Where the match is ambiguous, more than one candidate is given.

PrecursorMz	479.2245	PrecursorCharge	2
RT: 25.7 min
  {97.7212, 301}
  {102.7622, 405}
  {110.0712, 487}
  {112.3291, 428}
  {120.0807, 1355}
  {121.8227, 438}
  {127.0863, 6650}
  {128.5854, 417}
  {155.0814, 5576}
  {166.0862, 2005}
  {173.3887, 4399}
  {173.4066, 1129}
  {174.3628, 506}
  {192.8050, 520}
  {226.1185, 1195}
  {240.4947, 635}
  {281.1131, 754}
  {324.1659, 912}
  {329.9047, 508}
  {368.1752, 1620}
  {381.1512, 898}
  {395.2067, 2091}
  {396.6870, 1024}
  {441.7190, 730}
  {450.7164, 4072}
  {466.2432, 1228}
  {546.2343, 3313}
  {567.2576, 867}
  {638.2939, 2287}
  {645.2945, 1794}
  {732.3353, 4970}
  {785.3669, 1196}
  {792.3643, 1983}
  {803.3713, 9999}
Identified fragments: y(1) +F 166.0862 | y(2) +D 281.1131 | y(5) +HAG 546.2343 | y(6) +V 645.2945 | y(7) +S 732.3353 | y(8) +A 803.3713 | y(9)²⁺ +P 450.7164 | b(2) +GP 155.0814 | b(3) +A 226.1185 | b(9) 792.3643 | b(9)²⁺ 396.6870 | y(8)-H2O 785.3669 | a(2) 127.0863 | internal-SVH 324.1659 | internal-HAGD 381.1512 | internal-ASVH 395.2067 | immonium H 110.0712 | immonium F 120.0807
Top hit: GPASVHAGDF
Reliability: 99%
Could also be: none close
Calculated mass: 956.4352 Da
Share of listed intensity explained: 75%
Bond coverage: 7 of 9
Protein match: DNA-directed RNA polymerase subunit alpha (rpoA, A0A0D8FWV2)
Position in protein: 102-111
Measured neutral mass: 956.434 Da
Termini: one end was not made by the enzyme
Order taken from the database: H6-G8

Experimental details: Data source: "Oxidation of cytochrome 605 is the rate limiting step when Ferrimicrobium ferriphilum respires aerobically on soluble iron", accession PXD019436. Species sampled: Ferrimicrobium acidiphilum DSM 19497. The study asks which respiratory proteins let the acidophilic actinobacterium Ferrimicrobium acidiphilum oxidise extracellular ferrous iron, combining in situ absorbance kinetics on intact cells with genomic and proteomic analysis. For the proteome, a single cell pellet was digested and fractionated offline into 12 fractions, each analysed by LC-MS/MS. Conditions of this sample: run type: fraction series; strain: DSM 19497; material: cells; fraction: basic reverse phase fraction 03. Cleaved with trypsin. Recorded with HCD fragmentation (instrument: Orbitrap Fusion).